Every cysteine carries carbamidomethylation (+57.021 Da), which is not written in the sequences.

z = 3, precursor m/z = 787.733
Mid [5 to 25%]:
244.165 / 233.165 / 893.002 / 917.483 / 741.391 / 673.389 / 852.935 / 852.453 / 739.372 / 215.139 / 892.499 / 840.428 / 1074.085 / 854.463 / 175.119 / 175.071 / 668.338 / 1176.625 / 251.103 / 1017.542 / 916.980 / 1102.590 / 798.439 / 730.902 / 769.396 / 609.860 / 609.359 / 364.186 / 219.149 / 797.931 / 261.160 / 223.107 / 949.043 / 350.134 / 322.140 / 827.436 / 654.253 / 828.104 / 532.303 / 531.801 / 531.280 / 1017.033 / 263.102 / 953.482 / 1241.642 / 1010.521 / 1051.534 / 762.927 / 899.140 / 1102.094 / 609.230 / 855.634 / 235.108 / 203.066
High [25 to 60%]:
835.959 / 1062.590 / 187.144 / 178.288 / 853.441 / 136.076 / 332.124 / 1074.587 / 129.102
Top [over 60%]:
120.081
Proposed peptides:
* FDNNYLITGFNPILAHASEPK [near certain]
Modifications: none
Calculated mass: 2360.1801 Da
Share of listed intensity explained: 36%
Source protein: Tudor domain-containing protein 6 (Tdrd6, P61407)
Species: Mus musculus
Measured neutral mass: 2360.177 Da
Order taken from the database: F1-D2, N3-Y5, T8-F10, P12-I13, A17-E19, P20-K21
Interpreted peaks: imm F at 120.081, y1-H2O at 129.102, imm Y at 136.076, a2 at 235.108, y2 at 244.165, b2 at 263.102, y5 at 531.280, y10++ at 531.801, y10++ isotope at 532.303, b5 at 654.253, y6 at 668.338, y7 at 739.372, y14++ at 741.391, y15++ at 797.931, y15++ isotope at 798.439, y8 at 852.453, y16++ at 854.463, y10 at 1062.590, y11 at 1176.625

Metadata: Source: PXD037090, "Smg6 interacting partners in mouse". Biological source: Mus musculus. The sample: material: chromatoid body from testis; genotype: control (Smg6 floxed, Ngn3-Cre negative); extract: DDX4 immunoprecipitation (chromatoid body isolation). Proteolysis: trypsin. Fragmentation: HCD; instrument: LTQ Orbitrap Elite.